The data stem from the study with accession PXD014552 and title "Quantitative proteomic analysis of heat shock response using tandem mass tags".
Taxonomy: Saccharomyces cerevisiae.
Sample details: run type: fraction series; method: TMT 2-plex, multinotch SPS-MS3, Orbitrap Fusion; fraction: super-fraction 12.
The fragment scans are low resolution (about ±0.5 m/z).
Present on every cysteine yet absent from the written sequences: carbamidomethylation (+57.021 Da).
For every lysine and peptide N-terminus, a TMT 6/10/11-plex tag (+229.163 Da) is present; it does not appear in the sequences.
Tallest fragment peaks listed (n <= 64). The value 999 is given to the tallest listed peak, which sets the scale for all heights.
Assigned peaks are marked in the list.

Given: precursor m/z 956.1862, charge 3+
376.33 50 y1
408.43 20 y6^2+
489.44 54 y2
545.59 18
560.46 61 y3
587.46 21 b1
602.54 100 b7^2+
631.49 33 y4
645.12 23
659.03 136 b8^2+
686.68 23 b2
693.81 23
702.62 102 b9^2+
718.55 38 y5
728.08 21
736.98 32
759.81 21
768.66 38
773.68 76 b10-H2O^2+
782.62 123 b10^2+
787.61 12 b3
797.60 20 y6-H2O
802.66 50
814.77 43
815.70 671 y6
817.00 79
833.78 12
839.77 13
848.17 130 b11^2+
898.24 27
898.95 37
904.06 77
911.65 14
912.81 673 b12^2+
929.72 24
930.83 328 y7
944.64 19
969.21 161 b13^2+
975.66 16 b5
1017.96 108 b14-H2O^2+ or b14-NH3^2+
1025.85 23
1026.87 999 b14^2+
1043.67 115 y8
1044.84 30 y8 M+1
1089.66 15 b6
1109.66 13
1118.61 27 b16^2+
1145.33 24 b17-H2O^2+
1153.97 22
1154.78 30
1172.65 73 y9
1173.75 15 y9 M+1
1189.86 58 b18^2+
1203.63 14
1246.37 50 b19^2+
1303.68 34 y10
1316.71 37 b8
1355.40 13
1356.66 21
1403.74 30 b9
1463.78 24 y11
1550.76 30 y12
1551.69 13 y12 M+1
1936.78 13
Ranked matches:
1. KVTGMNNLSCMEIDPSAALK (firm, 99%)
Modifications: only the fixed ones | Chemical formula: C114[13C]12H215N28[15N]3O37S3 | Mass error: -0.1 ppm | Cleavages seen: 18 of 19 | Taxon: Saccharomyces cerevisiae | Precursor neutral mass: 2865.537 Da | Residues the ladder does not order: G4-M5